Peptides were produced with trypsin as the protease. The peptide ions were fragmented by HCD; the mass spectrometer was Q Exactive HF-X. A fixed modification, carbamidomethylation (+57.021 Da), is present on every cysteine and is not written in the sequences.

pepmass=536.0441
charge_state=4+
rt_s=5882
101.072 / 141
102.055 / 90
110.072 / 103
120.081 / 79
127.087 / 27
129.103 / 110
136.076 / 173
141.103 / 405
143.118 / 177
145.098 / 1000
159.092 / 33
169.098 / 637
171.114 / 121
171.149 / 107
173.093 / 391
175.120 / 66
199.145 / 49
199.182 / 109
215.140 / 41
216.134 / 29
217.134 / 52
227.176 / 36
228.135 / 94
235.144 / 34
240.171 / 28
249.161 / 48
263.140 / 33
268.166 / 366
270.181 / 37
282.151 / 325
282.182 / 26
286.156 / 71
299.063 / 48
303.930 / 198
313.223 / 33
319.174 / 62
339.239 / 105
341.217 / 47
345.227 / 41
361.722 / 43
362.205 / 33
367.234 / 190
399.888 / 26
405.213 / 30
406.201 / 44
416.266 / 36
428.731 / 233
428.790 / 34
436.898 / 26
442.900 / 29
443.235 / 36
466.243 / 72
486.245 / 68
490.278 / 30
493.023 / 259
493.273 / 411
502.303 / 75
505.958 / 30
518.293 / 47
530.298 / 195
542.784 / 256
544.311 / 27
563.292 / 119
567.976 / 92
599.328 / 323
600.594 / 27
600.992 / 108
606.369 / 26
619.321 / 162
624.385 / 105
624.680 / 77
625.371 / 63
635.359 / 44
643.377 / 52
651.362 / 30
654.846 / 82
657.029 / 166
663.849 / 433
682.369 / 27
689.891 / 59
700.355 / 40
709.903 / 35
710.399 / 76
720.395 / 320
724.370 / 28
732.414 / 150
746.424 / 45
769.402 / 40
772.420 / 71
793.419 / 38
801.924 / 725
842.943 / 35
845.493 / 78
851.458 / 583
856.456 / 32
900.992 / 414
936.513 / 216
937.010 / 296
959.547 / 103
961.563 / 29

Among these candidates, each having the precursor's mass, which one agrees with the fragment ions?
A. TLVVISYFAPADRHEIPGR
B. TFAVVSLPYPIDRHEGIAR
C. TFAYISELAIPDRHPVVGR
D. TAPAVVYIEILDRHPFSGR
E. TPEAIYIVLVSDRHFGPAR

D. Number of matched b and y ions: 2 for A, 6 for B, 2 for C, 25 for D and 1 for E.

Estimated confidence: confident, 99%
Identified fragments:
| m/z | ion |
|---|---|
| 102.06 | Imm-E |
| 110.07 | Imm-H |
| 120.08 | Imm-F |
| 136.08 | Imm-Y |
| 141.10 | internal-AP-CO |
| 143.12 | internal-AV-CO |
| 145.10 | a2 |
| 169.10 | internal-AP |
| 171.11 | internal-AV |
| 171.15 | internal-VV-CO |
| 173.09 | b2 |
| 175.12 | y1 |
| 199.15 | internal-VV |
| 199.18 | internal-IL-CO |
| 227.18 | internal-IL |
| 235.14 | internal-VY-CO |
| 263.14 | internal-VY |
| 268.17 | internal-PAV |
| 270.18 | internal-AVV |
| 282.15 | y5++ |
| 286.16 | y7+++ |
| 319.17 | y3 |
| 362.21 | internal-VVY |
| 367.23 | internal-PAVV |
| 399.89 | y10+++ |
| 406.20 | internal-YIE |
| 428.73 | y7++ |
| 442.90 | y11+++ |
| 443.24 | y11+++ 13C |
| 466.24 | y4 |
| 486.25 | y8++ |
| 493.02 | y17++++ |
| 493.27 | y17++++ 13C |
| 530.30 | internal-PAVVY |
| 542.78 | y9++ |
| 563.29 | y5 |
| 567.98 | y14+++ |
| 599.33 | y10++ |
| 600.99 | y15+++ |
| 624.68 | y16+++ |
| 654.85 | y11-H2O++ |
| 657.03 | y17+++ |
| 663.85 | y11++ |
| 700.36 | y6 |
| 720.40 | y12++ |
| 793.42 | y13-NH3++ |
| 801.92 | y13++ |
| 842.94 | y14-NH3++ |
| 851.46 | y14++ |
| 856.46 | y7 |
| 900.99 | y15++ |
| 936.51 | y16++ |
| 937.01 | y16++ 13C |